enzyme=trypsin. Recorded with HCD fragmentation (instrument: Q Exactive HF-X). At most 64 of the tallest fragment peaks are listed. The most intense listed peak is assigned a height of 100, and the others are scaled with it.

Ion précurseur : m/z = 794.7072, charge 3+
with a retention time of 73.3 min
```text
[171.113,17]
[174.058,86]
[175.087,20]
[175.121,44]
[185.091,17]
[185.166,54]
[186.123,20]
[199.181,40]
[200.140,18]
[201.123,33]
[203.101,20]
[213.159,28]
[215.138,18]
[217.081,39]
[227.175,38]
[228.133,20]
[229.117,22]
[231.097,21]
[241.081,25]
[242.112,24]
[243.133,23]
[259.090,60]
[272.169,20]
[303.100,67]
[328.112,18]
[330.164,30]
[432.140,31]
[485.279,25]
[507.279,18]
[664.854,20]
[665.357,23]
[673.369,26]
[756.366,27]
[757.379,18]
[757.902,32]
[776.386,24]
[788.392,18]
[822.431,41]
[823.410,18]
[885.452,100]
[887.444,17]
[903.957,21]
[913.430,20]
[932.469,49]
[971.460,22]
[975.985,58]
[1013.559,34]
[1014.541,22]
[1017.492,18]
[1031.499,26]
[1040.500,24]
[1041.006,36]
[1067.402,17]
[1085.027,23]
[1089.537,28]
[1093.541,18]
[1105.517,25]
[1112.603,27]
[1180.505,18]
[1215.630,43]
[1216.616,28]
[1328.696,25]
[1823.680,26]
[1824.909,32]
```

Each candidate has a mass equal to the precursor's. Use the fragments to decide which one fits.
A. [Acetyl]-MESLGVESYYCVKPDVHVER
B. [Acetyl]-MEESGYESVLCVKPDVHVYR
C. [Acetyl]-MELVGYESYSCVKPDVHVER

B, namely [Acetyl]-MEESGYESVLCVKPDVHVYR.

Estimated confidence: confident, 99%
Marked peaks:
| m/z | ion |
|---|---|
| 175.12 | y1 |
| 673.37 | y5 |
| 788.39 | y6 |
| 885.45 | y7 |
| 1013.56 | y8 |
| 507.28 | y8++ |
| 1112.60 | y9 |
| 1215.63 | y10 |
| 1328.70 | y11 |
| 664.85 | y11++ |
| 757.90 | y13++ |
| 822.43 | y14++ |
| 903.96 | y15++ |
| 932.47 | y16++ |
| 975.99 | y17++ |
| 1040.50 | y18++ |
| 174.06 | b1 |
| 303.10 | b2 |
| 432.14 | b3 |
| 1031.50 | y18-H2O++ |
| 185.17 | int(VL-CO) |
| 213.16 | int(VL) |
| 217.08 | int(ES) |
| 231.10 | int(EE-CO) |
| 241.08 | int(EE-H2O) |
| 259.09 | int(EE) |
| 665.36 | y11++ isotope |
| 1041.01 | y18++ isotope |